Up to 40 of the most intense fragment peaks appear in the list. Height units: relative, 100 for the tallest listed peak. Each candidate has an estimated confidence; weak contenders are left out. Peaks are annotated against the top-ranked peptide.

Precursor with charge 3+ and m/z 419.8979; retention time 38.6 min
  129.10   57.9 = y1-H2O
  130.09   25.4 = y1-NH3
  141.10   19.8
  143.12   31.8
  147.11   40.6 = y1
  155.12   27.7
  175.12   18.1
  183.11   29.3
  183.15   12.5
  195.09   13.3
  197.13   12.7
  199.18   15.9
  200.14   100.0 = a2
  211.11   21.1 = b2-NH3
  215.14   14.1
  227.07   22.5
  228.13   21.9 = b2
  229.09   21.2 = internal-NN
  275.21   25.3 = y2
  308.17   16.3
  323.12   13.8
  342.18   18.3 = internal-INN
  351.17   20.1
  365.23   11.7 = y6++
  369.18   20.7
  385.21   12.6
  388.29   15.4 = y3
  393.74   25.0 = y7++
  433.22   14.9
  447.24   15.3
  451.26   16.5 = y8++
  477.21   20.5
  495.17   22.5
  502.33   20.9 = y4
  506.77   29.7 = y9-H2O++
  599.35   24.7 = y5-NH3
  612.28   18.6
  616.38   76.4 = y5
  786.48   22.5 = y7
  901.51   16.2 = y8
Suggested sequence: NLEDGINNLKK, very high, 99%
Formula: C53H92N16O19 | Precursor mass error: -0.5 ppm | Share of listed intensity explained: 60% | From protein: Nesprin-2 (SYNE2, Q8WXH0) | Position in protein: 2701-2711 | Taxon: Homo sapiens | Neutral mass: 1256.672 Da

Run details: Organism(s): Homo sapiens. Recorded for this sample: clinical group: histologically normal; time: adult; material: retina; extract: basic reversed-phase peptide fractionation; method: basic reversed-phase fractionation, LTQ Orbitrap Elite; fraction: 04. Cleavage enzyme: trypsin. The peptide ions were fragmented by HCD.